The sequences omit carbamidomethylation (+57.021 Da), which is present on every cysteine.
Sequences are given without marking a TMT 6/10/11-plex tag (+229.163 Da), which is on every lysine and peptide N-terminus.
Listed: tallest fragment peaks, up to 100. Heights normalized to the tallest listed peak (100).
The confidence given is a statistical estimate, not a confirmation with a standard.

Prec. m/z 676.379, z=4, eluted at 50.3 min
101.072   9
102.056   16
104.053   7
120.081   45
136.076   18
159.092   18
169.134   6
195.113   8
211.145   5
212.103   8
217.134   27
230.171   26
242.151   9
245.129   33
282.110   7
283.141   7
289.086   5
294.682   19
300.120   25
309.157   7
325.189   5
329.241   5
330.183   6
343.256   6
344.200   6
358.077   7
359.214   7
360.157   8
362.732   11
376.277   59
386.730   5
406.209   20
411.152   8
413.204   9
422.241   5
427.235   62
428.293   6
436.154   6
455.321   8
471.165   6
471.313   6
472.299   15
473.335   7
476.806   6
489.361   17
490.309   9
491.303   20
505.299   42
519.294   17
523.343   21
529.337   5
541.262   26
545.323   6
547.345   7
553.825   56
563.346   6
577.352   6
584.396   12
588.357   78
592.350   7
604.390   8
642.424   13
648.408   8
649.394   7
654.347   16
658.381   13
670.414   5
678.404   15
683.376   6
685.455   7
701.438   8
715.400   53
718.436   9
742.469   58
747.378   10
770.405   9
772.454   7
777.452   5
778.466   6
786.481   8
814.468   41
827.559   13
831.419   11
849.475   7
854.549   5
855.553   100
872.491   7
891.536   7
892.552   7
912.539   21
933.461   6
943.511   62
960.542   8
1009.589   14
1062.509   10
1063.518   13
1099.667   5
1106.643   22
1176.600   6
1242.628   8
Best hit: EIWGVEPSDLQIPPPNLPKD (99%)
PTMs: only the fixed ones
Formula: C119[13C]8H198N26[15N]2O36
Bond coverage: 13 of 19
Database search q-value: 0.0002
Taxon: Rattus norvegicus
Observed mass: 2701.487 Da
Explained peaks: y3+ (588.357) | b6+ (943.511) | y8++ (553.825) | b4+ (715.400) | y7++ (505.299) | b5+ (814.468) | PSDLQ internal (541.262) | cleaved tag (230.171) | PSD internal (300.120) | y8+ (1106.643) | y6+ (912.539) | PPPN internal (406.209) | y2+ (491.303) | y3++ (294.682) | immonium W (159.092) | PPPNL internal (519.294) | immonium E (102.056) | PSDLQI internal (654.347) | b2+ (472.299) | y7+ (1009.589) | b3+ (658.381) | VEPS internal (413.204) | immonium Q (101.072) | y4+ (701.438) | b9+ (1242.628) | PSD-H2O internal (282.110) | PPN internal (309.157) | b1+ (359.214) | PPNL internal (422.241) | PNL internal (325.189)

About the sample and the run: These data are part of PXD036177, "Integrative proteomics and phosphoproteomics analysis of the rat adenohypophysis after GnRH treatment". The sample was prepared from Rattus norvegicus. Recorded for this sample: material: adenohypophysis; multiplexed conditions: negative control and GnRH (gonadorelin) treated. Digest: trypsin. For these measurements the instrument was Q Exactive HF and fragmentation was done by HCD.